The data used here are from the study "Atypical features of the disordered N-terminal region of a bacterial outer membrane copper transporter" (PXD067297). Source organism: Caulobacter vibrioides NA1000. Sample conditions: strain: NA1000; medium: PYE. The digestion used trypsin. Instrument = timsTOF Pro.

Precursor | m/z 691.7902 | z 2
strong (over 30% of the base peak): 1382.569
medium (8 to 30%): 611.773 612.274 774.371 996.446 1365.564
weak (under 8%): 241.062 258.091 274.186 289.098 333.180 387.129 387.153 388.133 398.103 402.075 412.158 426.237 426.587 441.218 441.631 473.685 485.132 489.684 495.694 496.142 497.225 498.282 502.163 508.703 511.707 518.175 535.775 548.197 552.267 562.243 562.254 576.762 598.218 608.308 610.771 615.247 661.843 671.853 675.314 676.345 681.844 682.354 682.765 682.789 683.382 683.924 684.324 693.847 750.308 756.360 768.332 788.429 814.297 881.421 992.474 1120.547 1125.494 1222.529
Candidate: C(+57.02)PEDLC(+57.02)FQGEK
Certainty: almost certain, 99%
Not ruled out: none close
Modifications: carbamidomethylation on C1 and carbamidomethylation on C6; Elemental formula: C57H87N15O21S2; Precursor error: +1.2 ppm; Explained intensity: 53%; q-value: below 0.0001; Taxon: Caulobacter vibrioides; Observed mass: 1381.566 Da
Matched peaks:
1382.57	precursor
612.27	y10^2 13C
611.77	y10^2
996.45	y8
682.79	precursor-18^2
768.33	y6
881.42	y7
502.16	b4
608.31	y5
615.25	b5
258.09	b2
387.13	b3
1125.49	y9
333.18	y3
1222.53	y10
441.22	y7^2